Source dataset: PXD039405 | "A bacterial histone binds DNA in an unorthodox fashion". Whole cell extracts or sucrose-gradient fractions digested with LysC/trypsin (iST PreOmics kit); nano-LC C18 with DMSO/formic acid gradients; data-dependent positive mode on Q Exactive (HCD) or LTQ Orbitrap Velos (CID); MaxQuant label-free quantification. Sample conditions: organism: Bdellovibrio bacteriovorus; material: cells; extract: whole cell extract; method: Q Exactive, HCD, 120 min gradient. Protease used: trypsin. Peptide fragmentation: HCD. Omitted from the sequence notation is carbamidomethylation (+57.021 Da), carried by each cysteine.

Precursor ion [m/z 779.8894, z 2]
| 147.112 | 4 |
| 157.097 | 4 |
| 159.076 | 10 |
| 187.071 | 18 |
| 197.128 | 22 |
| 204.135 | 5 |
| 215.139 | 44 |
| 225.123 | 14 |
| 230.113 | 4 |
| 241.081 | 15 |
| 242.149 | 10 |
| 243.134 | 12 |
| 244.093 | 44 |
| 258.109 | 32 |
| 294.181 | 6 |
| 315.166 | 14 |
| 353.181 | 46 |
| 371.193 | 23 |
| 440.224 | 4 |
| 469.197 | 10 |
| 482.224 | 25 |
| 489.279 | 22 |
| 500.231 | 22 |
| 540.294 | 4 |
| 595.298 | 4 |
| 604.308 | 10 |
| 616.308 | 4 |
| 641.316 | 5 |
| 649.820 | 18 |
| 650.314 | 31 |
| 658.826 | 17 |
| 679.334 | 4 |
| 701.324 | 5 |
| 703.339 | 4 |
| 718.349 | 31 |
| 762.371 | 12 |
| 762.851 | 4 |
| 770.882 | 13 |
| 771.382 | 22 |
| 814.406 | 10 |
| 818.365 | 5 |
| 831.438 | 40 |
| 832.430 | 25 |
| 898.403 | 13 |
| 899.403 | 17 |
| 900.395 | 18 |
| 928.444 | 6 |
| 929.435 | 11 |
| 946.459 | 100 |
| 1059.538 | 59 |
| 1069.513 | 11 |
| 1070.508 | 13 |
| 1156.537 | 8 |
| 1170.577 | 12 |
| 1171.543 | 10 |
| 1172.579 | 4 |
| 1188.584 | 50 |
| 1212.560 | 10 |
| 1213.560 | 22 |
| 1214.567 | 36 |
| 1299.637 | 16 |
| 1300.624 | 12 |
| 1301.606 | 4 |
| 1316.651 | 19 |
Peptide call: EIQEIDLNDREGK - 99%
Mods: none
Monoisotopic mass: 1557.7635 Da
Error: +0.5 ppm
Intensity explained: 71%
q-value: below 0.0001
Protein's organism: Bdellovibrio bacteriovorus
Measured neutral mass: 1557.764 Da
Residues whose order the peaks leave open: E1-I2, R10-E11
Assignments: {"y1": 147.112, "internal EG-CO": 159.076, "internal EG": 187.071, "y2": 204.135, "a2": 215.139, "b2-H2O": 225.123, "internal QE-CO": 230.113, "internal IQ": 242.149, "b2": 243.134, "internal QE": 258.109, "y3-H2O": 315.166, "b3-H2O": 353.181, "b3": 371.193, "b4-H2O": 482.224, "y4": 489.279, "b4": 500.231, "y5": 604.308, "y11-H2O 2+": 649.820, "y11-NH3 2+": 650.314, "y11 2+": 658.826, "y6-NH3": 701.324, "y6": 718.349, "parent-H2O 2+": 770.882, "parent-NH3 2+": 771.382, "y7-NH3": 814.406, "y7": 831.438, "y8-H2O": 928.444, "y8-NH3": 929.435, "y8": 946.459, "y9": 1059.538, "b9": 1070.508, "y10-H2O": 1170.577, "y10-NH3": 1171.543, "y10": 1188.584, "y11-NH3": 1299.637, "y11": 1316.651}